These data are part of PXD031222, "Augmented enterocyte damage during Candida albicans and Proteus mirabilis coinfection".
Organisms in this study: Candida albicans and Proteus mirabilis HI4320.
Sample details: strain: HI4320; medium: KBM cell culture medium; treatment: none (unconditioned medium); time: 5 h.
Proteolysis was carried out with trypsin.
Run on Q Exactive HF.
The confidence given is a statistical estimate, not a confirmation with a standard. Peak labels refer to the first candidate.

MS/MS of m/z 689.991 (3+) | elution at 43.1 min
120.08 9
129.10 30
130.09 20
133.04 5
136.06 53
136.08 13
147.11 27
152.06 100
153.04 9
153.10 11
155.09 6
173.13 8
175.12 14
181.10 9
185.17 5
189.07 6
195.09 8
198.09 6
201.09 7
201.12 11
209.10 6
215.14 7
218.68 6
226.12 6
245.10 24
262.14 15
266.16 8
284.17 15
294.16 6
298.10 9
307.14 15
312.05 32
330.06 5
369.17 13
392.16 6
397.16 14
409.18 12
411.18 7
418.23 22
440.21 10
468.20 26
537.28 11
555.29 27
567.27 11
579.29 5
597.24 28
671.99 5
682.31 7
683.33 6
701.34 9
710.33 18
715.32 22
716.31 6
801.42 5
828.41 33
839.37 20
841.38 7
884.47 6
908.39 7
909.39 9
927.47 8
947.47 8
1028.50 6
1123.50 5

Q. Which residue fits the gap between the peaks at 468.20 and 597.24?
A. The peaks are 129.04 apart, matching glutamate (E) with residue mass 129.04.

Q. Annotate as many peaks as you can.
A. 129.10 = y1-18, 130.09 = y1-17, 133.04 = imm. C(cam), 147.11 = y1, 189.07 = b2, 262.14 = y2, 294.16 = HGV internal, 369.17 = a4, 397.16 = b4, 409.18 = AHAE internal, 411.18 = b8-18^2, 418.23 = y4, 440.21 = a5, 468.20 = b5, 537.28 = y5-18, 555.29 = y5, 597.24 = b6, 710.33 = b7, 715.32 = y6, 828.41 = y7, 839.37 = b8, 908.39 = b9-18, 927.47 = y8, 1123.50 = b11-18

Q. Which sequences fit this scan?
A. MGAHAEIESNTVLC[Carbamidomethyl]HGVDK - 0.99

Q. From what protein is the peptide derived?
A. UDP-N-acetylglucosamine 1-carboxyvinyltransferase (murA, B4EXL1, Proteus mirabilis), residues 341 to 359.

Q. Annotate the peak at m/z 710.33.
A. m/z 710.33 corresponds to b7, i.e. the first 7 residues (MGAHAEI), charge 1+.

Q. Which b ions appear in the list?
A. b2, b4, b5, b6, b7 and b8.

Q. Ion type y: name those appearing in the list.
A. y1, y2, y4, y5, y6, y7 and y8.